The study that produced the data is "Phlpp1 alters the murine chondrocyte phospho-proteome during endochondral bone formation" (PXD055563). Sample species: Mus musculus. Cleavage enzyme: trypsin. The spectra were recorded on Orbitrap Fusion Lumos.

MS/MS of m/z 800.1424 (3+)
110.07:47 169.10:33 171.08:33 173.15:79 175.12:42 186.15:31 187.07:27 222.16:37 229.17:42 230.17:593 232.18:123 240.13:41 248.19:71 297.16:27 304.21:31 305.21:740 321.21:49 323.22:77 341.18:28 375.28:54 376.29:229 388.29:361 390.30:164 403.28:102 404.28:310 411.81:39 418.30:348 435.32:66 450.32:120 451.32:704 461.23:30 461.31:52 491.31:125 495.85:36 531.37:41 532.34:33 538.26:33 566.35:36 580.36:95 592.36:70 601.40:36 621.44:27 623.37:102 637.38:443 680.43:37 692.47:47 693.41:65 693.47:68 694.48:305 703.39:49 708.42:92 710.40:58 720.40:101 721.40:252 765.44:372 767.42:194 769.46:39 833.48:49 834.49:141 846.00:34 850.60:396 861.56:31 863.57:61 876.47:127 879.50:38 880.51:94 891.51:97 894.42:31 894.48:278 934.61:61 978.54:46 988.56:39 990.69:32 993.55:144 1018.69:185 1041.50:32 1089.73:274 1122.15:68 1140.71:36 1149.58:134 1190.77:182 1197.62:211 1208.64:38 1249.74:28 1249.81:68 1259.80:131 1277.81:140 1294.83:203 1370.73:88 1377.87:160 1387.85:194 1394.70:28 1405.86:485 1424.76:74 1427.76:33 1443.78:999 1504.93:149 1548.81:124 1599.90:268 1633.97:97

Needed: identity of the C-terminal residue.
It is lysine (K).

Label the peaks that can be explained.
m/z 451.32: y1
m/z 580.36: y2
m/z 637.38: y3
m/z 708.42: y4
m/z 765.44: y5
m/z 894.48: y6
m/z 993.55: y7
m/z 1208.64: y9
m/z 1548.81: y13
m/z 418.30: b1
m/z 850.60: b2
m/z 1018.69: b4
m/z 1089.73: b5
m/z 1190.77: b6
m/z 1277.81: b7
m/z 1405.86: b8
m/z 1504.93: b9
m/z 1633.97: b10
m/z 846.00: b11++
m/z 876.47: y6-H2O
m/z 1259.80: b7-H2O
m/z 1387.85: b8-H2O
m/z 390.30: a1
m/z 990.69: a4
m/z 1249.81: a7
m/z 1377.87: a8
m/z 240.13: int. PAA
m/z 341.18: int. PAAT
m/z 601.40: int. K[TMTpro]PA
m/z 305.21: intact tag

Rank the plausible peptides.
[TMTpro]-IK[TMTpro]PAATSQVEGAGEK[TMTpro]
Confidence: 99%